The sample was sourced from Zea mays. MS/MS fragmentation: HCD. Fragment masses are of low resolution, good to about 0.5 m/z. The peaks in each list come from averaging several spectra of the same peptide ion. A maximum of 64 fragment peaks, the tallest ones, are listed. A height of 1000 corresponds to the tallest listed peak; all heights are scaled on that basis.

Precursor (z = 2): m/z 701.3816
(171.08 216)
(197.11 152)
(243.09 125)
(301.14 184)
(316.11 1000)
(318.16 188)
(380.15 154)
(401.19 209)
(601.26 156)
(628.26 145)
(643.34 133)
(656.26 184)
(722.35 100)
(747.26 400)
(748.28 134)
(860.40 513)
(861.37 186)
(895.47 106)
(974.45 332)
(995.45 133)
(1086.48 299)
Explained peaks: 318.16 = y3 +NGK | 747.26 = y6 +EHY | 860.40 = y7 +L | 1086.48 = y9 +IL | 316.11 = b3 +MLA | 628.26 = b11(2+) | 301.14 = y3-NH3 | 601.26 = y5-NH3 | 401.19 = a4 | 748.28 = y6 M+1 | 861.37 = y7 M+1
Assignment: MLAILLEHYNGK
Posterior probability: 90%
Modifications: none; Formula: C64H104N16O17S; Calculated mass: 1400.7486 Da; Share of listed intensity explained: 68%; Order not fixed by the main ion series: M1-A3, E7-Y9, N10-G11